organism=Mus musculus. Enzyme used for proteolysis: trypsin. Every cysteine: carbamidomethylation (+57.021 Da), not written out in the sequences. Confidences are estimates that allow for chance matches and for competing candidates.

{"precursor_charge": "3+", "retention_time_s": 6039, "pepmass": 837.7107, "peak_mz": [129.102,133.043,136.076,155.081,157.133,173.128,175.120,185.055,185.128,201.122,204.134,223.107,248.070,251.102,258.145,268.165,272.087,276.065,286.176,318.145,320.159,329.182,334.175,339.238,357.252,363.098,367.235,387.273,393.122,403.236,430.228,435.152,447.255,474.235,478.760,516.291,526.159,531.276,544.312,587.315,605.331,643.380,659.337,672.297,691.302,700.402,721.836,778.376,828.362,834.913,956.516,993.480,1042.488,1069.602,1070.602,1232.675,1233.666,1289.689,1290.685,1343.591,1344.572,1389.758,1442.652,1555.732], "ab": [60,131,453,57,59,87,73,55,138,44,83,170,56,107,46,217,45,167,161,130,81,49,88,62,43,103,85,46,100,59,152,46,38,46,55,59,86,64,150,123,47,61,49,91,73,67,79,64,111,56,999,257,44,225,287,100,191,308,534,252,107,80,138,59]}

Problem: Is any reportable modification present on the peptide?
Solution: No reportable modification.

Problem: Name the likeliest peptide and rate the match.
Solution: YSCDPGYLLVGEDTIHCTPEGK
Certainty: 0.99

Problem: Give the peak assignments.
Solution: y1-H2O at 129.102, imm(C(cam)) at 133.043, imm(Y) at 136.076, y2 at 204.134, a2 at 223.107, b2 at 251.102, int. PGY at 318.145, int. GYL at 334.175, int. SCD at 363.098, b3-H2O at 393.122, y4 at 430.228, int. GYLL at 447.255, b4 at 526.159, y5 at 531.276, int. PGYLL at 544.312, int. PGYLLV at 643.380, y12 2+ at 672.297, y6 at 691.302, y13 2+ at 721.836, y14 2+ at 778.376, y7 at 828.362, y15 2+ at 834.913, y18 2+ at 993.480, y9 at 1042.488, y12 at 1343.591, y13 at 1442.652, y14 at 1555.732
Likely co-fragmented peptide: IATVGYLPTQQDVLR [z=2] - y1 at 175.120, b2 at 185.128, b3 at 286.176, y3 at 387.273, b6 at 605.331, y8 at 956.516, y9 at 1069.602, y11 at 1289.689